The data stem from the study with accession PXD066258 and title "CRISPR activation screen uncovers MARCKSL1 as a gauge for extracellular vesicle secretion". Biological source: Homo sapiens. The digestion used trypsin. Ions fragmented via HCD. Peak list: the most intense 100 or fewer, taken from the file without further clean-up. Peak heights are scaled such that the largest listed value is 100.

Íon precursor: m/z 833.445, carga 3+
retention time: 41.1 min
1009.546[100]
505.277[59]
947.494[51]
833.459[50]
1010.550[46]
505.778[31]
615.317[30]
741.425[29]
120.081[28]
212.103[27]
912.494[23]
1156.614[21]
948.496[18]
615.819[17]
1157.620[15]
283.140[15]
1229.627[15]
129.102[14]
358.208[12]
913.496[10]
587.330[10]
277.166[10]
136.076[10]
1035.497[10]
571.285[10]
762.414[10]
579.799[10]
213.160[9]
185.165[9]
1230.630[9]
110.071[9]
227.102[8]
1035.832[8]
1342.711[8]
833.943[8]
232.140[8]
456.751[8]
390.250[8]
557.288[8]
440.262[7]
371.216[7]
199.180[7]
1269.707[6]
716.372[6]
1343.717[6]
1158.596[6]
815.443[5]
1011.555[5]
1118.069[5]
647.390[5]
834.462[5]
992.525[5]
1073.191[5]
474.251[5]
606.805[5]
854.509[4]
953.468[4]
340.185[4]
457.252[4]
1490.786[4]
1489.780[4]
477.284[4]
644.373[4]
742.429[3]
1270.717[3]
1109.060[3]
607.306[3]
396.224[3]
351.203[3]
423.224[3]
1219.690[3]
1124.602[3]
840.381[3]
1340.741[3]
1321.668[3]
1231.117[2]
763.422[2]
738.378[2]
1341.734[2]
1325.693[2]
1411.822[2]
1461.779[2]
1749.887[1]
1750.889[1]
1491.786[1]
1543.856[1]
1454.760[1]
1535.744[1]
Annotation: y4+ 440.262 | y5+ 587.330 | y6+ 716.372 | y7+ 815.443 | y8+ 912.494 | y8++ 456.751 | y9+ 1009.546 | y9++ 505.277 | y10+ 1156.614 | y11+ 1269.707 | y12+ 1340.741 | b2+ 277.166 | b3+ 390.250 | b4+ 477.284 | b6+ 647.390 | b7+ 762.414 | b9+ 947.494 | b9++ 474.251 | b11+ 1158.596 | b11++ 579.799 | b12+ 1229.627 | b12++ 615.317 | b13+ 1342.711 | b14+ 1489.780 | y9-NH3+ 992.525 | b11-NH3++ 571.285 | b12-NH3++ 606.805 | b13-NH3+ 1325.693 | a14+ 1461.779 | NP internal 212.103 | ANP internal 283.140 | PNAL internal 396.224 | PPVE internal 423.224 | imm(H) 110.071 | imm(F) 120.081 | y8++ isotope 457.252 | y9++ isotope 505.778 | b12-NH3++ isotope 607.306 | b12++ isotope 615.819 | b7+ isotope 763.422 | y8+ isotope 913.496 | b9+ isotope 948.496 | y9+ isotope 1010.550 | y9+ 2nd isotope 1011.555 | y10+ isotope 1157.620 | b12+ isotope 1230.630 | y11+ isotope 1270.717 | y12+ isotope 1341.734 | b13+ isotope 1343.717 | b14+ isotope 1490.786 | b14+ 2nd isotope 1491.786
Candidate sequences:
* [+26.0157]-LHLSGIDANPNALFPPVEFPAPR	0.75
* something unlisted	0.25
Measured neutral mass: 2497.313 Da